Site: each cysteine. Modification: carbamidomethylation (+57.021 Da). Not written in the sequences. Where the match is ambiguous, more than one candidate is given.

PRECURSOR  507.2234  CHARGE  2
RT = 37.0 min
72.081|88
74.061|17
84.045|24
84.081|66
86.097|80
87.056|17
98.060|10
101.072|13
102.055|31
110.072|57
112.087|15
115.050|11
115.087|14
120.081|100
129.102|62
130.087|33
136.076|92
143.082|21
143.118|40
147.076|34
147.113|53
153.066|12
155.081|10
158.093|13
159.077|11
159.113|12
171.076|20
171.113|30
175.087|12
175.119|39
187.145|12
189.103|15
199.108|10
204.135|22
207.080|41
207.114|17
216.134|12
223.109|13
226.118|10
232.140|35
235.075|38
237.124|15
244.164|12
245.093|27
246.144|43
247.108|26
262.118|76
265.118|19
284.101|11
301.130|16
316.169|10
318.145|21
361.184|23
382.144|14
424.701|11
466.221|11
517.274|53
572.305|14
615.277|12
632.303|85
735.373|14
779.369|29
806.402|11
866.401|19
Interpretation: M(ox)SFN(deam)GVEGR
Estimated probability: 0.99
PTMs: oxidation on M1 and deamidation on N4
Elemental formula: C41H64N12O16S
Precursor mass error: +3.8 ppm
Intensity explained: 39%
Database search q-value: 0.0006
Source protein: Fatty acid-binding protein homolog 1 (lbp-1, Q20223)
Protein positions: 144-152
Organism: Caenorhabditis elegans
Measured neutral mass: 1012.432 Da
Peaks accounted for:
  72.081 V immonium
  84.045 E-H2O immonium
  102.055 E immonium
  112.087 R-NH3 immonium
  120.081 F immonium
  158.093 y1-NH3
  171.076 b2-CH4SO
  175.119 y1
  207.080 a2
  232.140 y2
  235.075 b2
  318.145 b3-CH4SO
  361.184 y3
  382.144 b3
  424.701 y8-H2O 2+
  517.274 y5
  615.277 y6-NH3
  632.303 y6
  779.369 y7
  866.401 y8

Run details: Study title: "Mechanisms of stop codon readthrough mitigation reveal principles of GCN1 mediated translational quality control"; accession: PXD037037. The study covers Caenorhabditis elegans and Homo sapiens. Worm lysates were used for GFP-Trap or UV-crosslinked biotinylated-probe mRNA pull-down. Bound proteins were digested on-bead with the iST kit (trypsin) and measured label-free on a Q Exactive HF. Enzyme: trypsin. Measured on Q Exactive HF (HCD).